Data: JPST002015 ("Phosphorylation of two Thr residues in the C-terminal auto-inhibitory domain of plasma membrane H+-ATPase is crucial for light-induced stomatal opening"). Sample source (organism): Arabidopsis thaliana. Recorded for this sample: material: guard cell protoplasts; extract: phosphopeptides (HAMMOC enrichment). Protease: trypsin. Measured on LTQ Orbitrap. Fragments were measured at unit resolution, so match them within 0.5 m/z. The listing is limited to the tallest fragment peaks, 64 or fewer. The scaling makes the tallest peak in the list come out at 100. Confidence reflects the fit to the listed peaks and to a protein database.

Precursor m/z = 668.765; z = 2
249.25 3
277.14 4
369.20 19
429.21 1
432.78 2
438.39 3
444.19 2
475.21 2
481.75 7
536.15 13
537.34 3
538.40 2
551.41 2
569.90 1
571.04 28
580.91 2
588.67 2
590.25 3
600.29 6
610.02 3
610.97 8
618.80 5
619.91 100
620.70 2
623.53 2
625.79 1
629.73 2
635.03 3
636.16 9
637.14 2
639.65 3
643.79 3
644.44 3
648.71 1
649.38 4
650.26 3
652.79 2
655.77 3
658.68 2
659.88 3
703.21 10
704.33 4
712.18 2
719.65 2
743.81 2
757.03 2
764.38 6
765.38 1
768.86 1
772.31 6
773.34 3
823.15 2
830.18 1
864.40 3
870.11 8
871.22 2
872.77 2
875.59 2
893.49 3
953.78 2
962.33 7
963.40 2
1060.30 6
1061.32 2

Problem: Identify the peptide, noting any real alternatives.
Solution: YLS[Phospho]EDLS[Phospho]PPR 99%

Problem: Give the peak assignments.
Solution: 619.91 precursor-98^2+, 369.20 y3, 536.15 y4, 703.21 b6-98, 870.11 b7-98, 481.75 y8-98^2+, 962.33 y8-98, 1060.30 y8, 764.38 y6, 277.14 b2, 649.38 y5, 704.33 b6-98 isotope, 590.25 b5-98, 893.49 y7, 249.25 a2, 659.88 precursor-18^2+, 537.34 y4 isotope, 551.41 y5-98, 475.21 b4-98, 871.22 b7-98 isotope, 444.19 b3, 963.40 y8-98 isotope, 1061.32 y8 isotope, 765.38 y6 isotope

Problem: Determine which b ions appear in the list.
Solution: b2 and b3.

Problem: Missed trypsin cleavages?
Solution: None present.

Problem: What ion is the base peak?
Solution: You are looking at precursor-98^2+ at m/z 619.91, which corresponds to the whole peptide after loss of phosphoric acid.